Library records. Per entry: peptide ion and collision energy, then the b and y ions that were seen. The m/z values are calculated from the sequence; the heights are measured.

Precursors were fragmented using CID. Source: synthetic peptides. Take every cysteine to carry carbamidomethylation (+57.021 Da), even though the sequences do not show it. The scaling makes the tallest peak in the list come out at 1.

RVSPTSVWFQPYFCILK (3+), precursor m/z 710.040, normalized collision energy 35
256.177[0.01](b(2)) 260.197[0.02](y(2)) 267.159[0.01](y(4)^2) 271.158[0.01](b(5)^2) 343.209[0.01](b(3)) 364.208[0.02](b(7)^2)
373.281[0.02](y(3)) 422.225[0.01](y(6)^2) 440.262[0.03](b(4)) 457.248[0.08](b(8)^2) 470.752[0.14](y(7)^2) 530.782[0.18](b(9)^2)
533.312[0.08](y(4)) 534.781[0.06](y(8)^2) 541.309[0.04](b(5)) 594.812[0.44](b(10)^2) 608.315[0.10](y(9)^2) 628.341[0.05](b(6))
643.338[0.05](b(11)^2) 680.380[0.10](y(5)) 701.355[1.00](y(10)^2) 724.870[0.03](b(12)^2) 727.410[0.25](b(7)) 750.889[0.06](y(11)^2)
794.405[0.04](y(12)^2) 798.404[0.09](b(13)^2) 843.443[0.04](y(6)) 844.929[0.04](y(13)^2) 878.419[0.07](b(14)^2) 893.455[0.05](y(14)^2)
913.489[0.14](b(8)) 934.961[0.24](b(15)^2) 940.496[0.46](y(7)) 986.505[0.05](y(16)^2) 991.503[0.12](b(16)^2) 1060.557[0.04](b(9))
1068.555[0.09](y(8)) 1188.616[0.07](b(10)) 1215.623[0.03](y(9)) 1285.669[0.01](b(11)) 1401.702[0.03](y(10))

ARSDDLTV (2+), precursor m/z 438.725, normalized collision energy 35
219.134[0.20](y(2)) 228.146[0.01](b(2)) 273.119[0.01](b(5)^2) 329.661[0.01](b(6)^2) 332.218[0.01](y(3)) 380.185[0.54](b(7)^2)
403.206[0.01](y(7)^2) 430.204[1.00](b(4)) 447.245[0.01](y(4)) 545.231[0.02](b(5)) 562.272[0.01](y(5)) 649.304[0.01](y(6))
658.315[0.36](b(6)) 759.363[0.71](b(7)) 805.405[0.01](y(7))

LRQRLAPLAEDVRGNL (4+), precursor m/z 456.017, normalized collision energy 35
132.102[0.02](y(1)) 185.456[0.01](b(4)^3) 230.137[0.01](y(4)^2) 246.145[0.01](y(2)) 246.829[0.01](b(6)^3) 270.192[0.01](b(2))
279.672[0.06](y(5)^2) 303.166[0.07](y(3)) 316.875[0.02](b(8)^3) 337.185[0.14](y(6)^2) 340.554[0.21](b(9)^3) 369.740[0.05](b(6)^2)
383.568[0.39](b(10)^3) 401.706[0.16](y(7)^2) 421.910[0.18](b(11)^3) 437.225[0.06](y(8)^2) 459.267[0.01](y(4)) 474.809[0.56](b(8)^2)
475.272[0.56](y(13)^3) 493.767[0.01](y(9)^2) 506.967[0.70](b(13)^3) 510.327[1.00](b(9)^2) 517.958[0.01](y(14)^3) 525.974[0.07](b(14)^3)
542.293[0.02](y(10)^2) 554.352[0.01](b(4)) 558.336[0.49](y(5)) 569.992[0.05](y(15)^3) 574.849[0.21](b(10)^2) 577.812[0.01](y(11)^2)
632.362[0.53](b(11)^2) 673.363[0.29](y(6)) 681.896[0.06](b(12)^2) 712.404[0.01](y(13)^2) 738.473[0.01](b(6)) 802.405[0.04](y(7))
854.484[0.01](y(15)^2) 873.442[0.01](y(8)) 1083.579[0.01](y(10))

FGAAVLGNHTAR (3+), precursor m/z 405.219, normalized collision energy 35
174.106[0.01](y(3)^2) 175.119[0.01](y(1)) 205.097[0.38](b(2)) 242.635[0.04](y(4)^2) 246.156[0.01](y(2)) 276.134[0.20](b(3))
328.167[0.19](y(6)^2) 347.171[0.12](b(4)) 347.204[0.12](y(3)) 384.709[0.34](y(7)^2) 434.227[0.60](b(9)^2) 434.243[0.60](y(8)^2)
446.240[0.07](b(5)) 469.762[0.54](y(9)^2) 484.263[0.02](y(4)) 505.281[1.00](y(10)^2) 520.270[0.01](b(11)^2) 533.791[0.91](y(11)^2)
559.324[0.05](b(6)) 598.306[0.02](y(5)) 616.345[0.01](b(7)) 655.327[0.10](y(6)) 730.388[0.01](b(8)) 768.411[0.04](y(7))
867.447[0.01](b(9)) 867.480[0.01](y(8))

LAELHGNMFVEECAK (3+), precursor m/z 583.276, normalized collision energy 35
185.128[0.04](b(2)) 218.150[0.01](y(2)) 254.115[0.01](y(4)^2) 311.171[0.01](b(6)^2) 314.171[0.02](b(3)) 318.637[0.03](y(5)^2)
368.171[0.17](y(6)^2) 368.193[0.17](b(7)^2) 378.181[0.06](y(3)) 427.255[0.05](b(4)) 433.713[0.11](b(8)^2) 441.705[0.18](y(7)^2)
507.223[0.63](y(4)) 507.225[0.63](y(8)^2) 507.247[0.63](b(9)^2) 556.781[0.48](b(10)^2) 564.247[0.21](y(9)^2) 564.314[0.21](b(5))
621.303[0.09](b(11)^2) 621.336[0.09](b(6)) 636.266[0.94](y(5)) 685.824[0.11](b(12)^2) 717.829[0.06](y(12)^2) 735.334[1.00](y(6))
735.378[1.00](b(7)) 765.839[0.05](b(13)^2) 782.350[0.46](y(13)^2) 801.358[0.07](b(14)^2) 817.869[0.17](y(14)^2) 866.419[0.21](b(8))
882.403[0.20](y(7)) 1013.443[0.20](y(8)) 1013.487[0.20](b(9)) 1112.556[0.04](b(10)) 1127.486[0.01](y(9)) 1184.507[0.01](y(10))
1241.598[0.01](b(11))

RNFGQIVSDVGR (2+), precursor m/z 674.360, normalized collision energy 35
232.140[0.01](y(2)) 271.151[0.01](b(2)) 331.209[0.68](y(3)) 358.696[0.01](b(6)^2) 373.214[0.01](y(7)^2) 408.230[0.01](b(7)^2)
418.220[0.01](b(3)) 437.243[0.01](y(8)^2) 446.236[0.02](y(4)) 475.241[0.01](b(4)) 509.259[0.01](b(9)^2) 533.268[0.03](y(5))
539.288[0.01](y(10)^2) 558.793[0.01](b(10)^2) 587.304[0.01](b(11)^2) 596.309[0.01](y(11)^2) 603.300[0.04](b(5)) 632.336[0.03](y(6))
716.384[0.05](b(6)) 745.420[0.02](y(7)) 815.452[0.09](b(7)) 873.479[0.01](y(8)) 902.484[0.03](b(8)) 930.500[0.03](y(9))
1017.511[1.00](b(9)) 1077.569[0.04](y(10)) 1116.580[0.03](b(10)) 1173.601[0.05](b(11)) 1191.612[0.09](y(11))

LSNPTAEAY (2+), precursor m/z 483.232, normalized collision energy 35
182.081[0.65](y(1)) 201.123[0.02](b(2)) 253.118[0.25](y(2)) 315.166[0.09](b(3)) 382.161[0.31](y(3)) 412.219[0.02](b(4))
453.198[0.32](y(4)) 513.267[0.34](b(5)) 554.246[0.03](y(5)) 584.304[0.55](b(6)) 651.298[0.26](y(6)) 713.346[0.40](b(7))
765.341[0.05](y(7)) 784.384[1.00](b(8)) 852.373[0.01](y(8))